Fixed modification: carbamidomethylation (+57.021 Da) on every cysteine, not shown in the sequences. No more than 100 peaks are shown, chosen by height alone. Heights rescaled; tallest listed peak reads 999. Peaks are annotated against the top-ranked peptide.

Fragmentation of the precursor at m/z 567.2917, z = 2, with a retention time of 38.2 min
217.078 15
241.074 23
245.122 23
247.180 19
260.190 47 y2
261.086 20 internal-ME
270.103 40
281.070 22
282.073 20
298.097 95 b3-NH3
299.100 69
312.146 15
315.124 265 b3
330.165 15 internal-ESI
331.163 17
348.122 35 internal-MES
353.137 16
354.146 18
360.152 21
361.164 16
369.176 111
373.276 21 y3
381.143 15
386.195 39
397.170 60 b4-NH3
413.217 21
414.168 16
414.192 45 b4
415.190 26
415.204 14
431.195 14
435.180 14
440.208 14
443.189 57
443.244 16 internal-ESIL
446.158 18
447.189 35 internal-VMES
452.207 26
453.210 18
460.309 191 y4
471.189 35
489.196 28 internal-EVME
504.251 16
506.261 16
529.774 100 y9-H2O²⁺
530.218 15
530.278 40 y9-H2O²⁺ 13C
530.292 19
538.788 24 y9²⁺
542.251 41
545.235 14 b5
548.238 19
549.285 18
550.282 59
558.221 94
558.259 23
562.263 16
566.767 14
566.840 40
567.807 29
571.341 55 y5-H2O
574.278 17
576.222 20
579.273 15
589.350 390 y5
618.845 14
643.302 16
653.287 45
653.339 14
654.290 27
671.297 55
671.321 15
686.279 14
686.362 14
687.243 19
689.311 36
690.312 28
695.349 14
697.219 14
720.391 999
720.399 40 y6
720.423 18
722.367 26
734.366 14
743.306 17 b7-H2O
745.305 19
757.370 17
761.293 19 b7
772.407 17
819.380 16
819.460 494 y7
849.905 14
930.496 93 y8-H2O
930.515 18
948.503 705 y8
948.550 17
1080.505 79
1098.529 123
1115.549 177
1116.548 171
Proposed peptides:
1. GQEVMESILK, 99%
Modified residues: none | Monoisotopic mass: 1132.5798 Da | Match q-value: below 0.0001 | Neutral mass: 1132.569 Da | Residues the ladder does not order: L9-K10

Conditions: Protein cleavage by trypsin.